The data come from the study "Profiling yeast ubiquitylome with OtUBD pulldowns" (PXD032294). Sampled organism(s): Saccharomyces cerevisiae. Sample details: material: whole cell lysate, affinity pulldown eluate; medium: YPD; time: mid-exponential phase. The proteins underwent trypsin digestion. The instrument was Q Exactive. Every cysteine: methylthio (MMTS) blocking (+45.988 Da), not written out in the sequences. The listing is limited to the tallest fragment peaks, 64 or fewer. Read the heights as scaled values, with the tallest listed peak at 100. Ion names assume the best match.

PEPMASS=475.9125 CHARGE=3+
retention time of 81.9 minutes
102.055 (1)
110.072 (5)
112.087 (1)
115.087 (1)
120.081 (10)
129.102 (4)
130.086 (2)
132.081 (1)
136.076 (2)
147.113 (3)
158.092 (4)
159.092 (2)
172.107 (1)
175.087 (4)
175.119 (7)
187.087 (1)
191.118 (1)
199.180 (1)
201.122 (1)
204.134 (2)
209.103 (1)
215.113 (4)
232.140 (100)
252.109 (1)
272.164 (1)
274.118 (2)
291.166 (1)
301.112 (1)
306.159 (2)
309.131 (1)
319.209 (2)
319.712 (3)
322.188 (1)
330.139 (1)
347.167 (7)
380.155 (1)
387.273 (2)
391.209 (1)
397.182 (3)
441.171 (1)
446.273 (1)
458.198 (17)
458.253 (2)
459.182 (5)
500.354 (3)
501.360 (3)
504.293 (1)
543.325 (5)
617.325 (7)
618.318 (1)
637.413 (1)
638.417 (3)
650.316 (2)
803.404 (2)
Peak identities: 102.055 E immonium; 110.072 H immonium; 129.102 y1-H2O; 130.086 y1-NH3; 147.113 y1; 209.103 b2; 322.188 b3; 391.209 b4-H2O; 458.253 y4-H2O; 504.293 b5-H2O
Candidate peptides: {"AHISLPDDTSLEK": "good, 90%"}
Mods: none; Chemical formula: C61H100N16O23; Calculated monoisotopic mass: 1424.7147 Da; Share of listed intensity explained: 9%; Backbone bonds with an ion: 3 of 12; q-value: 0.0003; Protein's organism: Saccharomyces cerevisiae; Neutral mass: 1424.716 Da